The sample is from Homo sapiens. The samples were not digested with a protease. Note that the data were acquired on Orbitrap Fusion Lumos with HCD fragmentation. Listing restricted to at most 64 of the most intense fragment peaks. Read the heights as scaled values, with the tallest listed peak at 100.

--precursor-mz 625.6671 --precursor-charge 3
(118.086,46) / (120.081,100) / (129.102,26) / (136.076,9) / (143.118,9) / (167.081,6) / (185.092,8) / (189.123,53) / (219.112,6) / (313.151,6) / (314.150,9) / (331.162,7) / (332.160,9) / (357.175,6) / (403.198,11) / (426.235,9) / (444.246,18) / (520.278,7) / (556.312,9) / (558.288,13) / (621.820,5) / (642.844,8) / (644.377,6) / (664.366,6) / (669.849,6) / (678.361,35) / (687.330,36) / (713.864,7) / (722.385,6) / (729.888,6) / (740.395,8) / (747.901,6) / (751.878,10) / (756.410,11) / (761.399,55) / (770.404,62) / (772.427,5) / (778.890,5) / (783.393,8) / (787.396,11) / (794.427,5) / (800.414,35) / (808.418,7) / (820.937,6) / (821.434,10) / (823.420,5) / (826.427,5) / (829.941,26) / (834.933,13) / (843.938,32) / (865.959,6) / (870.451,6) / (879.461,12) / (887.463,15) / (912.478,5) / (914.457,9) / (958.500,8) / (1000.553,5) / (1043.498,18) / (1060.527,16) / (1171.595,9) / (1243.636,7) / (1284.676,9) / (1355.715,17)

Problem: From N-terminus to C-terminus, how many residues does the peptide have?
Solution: A total of 17 residues.

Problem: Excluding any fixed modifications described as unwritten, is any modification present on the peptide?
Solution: The answer is no.

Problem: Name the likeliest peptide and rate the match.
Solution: SDKLNEINEKIAPSFAV
Confidence: 0.99

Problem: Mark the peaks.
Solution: y1 118.086, immonium F 120.081, internal PS-H2O 167.081, internal PS 185.092, y2 189.123, internal FA 219.112, b3-H2O 313.151, internal PSF-H2O 314.150, b3 331.162, internal PSF 332.160, internal LNE 357.175, internal APSF 403.198, b4-H2O 426.235, b4 444.246, y5 520.278, b5 558.288, b11++ 642.844, b12-NH3++ 669.849, b12++ 678.361, b6 687.330, b14-H2O++ 761.399, b14++ 770.404, b7-NH3 783.393, b7 800.414, b15-H2O++ 834.933, b15++ 843.938, b16-H2O++ 870.451, b16++ 879.461, b8 914.457, b9 1043.498, b10 1171.595, b11 1284.676, b12 1355.715

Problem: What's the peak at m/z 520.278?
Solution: The signal at m/z 520.278 corresponds to y5, namely the last 5 residues (PSFAV), charge 1+.

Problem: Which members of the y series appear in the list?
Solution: y1, y2 and y5.